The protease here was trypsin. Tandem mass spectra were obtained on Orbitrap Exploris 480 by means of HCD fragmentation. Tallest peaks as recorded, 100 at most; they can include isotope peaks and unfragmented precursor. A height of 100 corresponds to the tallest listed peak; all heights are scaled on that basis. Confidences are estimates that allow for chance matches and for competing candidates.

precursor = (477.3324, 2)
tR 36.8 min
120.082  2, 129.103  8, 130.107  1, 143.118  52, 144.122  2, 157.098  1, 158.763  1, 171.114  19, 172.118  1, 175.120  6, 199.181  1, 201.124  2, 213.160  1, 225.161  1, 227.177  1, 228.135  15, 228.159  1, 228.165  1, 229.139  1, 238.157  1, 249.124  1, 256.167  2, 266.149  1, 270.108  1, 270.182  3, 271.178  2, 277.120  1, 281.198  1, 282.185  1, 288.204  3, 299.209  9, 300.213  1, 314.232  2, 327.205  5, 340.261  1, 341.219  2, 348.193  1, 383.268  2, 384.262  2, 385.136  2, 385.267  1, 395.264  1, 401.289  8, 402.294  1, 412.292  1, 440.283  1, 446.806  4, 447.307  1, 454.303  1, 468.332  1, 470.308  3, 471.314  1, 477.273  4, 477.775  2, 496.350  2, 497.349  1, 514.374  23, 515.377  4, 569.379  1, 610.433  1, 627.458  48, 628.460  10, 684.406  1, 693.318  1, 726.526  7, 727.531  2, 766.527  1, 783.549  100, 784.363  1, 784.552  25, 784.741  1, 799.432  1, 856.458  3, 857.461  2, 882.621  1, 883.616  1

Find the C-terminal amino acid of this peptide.
R, that is, arginine.

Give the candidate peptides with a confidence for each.
AVGVILLLR
Estimated confidence: high, 99%

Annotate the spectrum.
175.120 = y1, 288.204 = y2, 401.289 = y3, 514.374 = y4, 627.458 = y5, 314.232 = y5²⁺, 726.526 = y6, 783.549 = y7, 882.621 = y8, 171.114 = b2, 228.135 = b3, 327.205 = b4, 271.178 = y2-NH3, 384.262 = y3-NH3, 610.433 = y5-NH3, 766.527 = y7-NH3, 143.118 = a2, 299.209 = a4, 129.103 = internal-VG-CO, 157.098 = internal-VG, 199.181 = internal-IL-CO, 213.160 = internal-VI, 227.177 = internal-IL, 256.167 = internal-VGV, 270.182 = internal-GVI, 340.261 = internal-ILL, 383.268 = internal-GVIL, 130.107 = internal-VG-CO 13C, 144.122 = a2 13C, 172.118 = b2 13C, 229.139 = b3 13C, 300.213 = a4 13C, 385.267 = y3-NH3 13C, 402.294 = y3 13C, 515.377 = y4 13C, 628.460 = y5 13C, 727.531 = y6 13C, 784.552 = y7 13C, 883.616 = y8 13C

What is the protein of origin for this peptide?
histidine kinase (zraS, Q725P2, Nitratidesulfovibrio vulgaris), residues 398 to 406.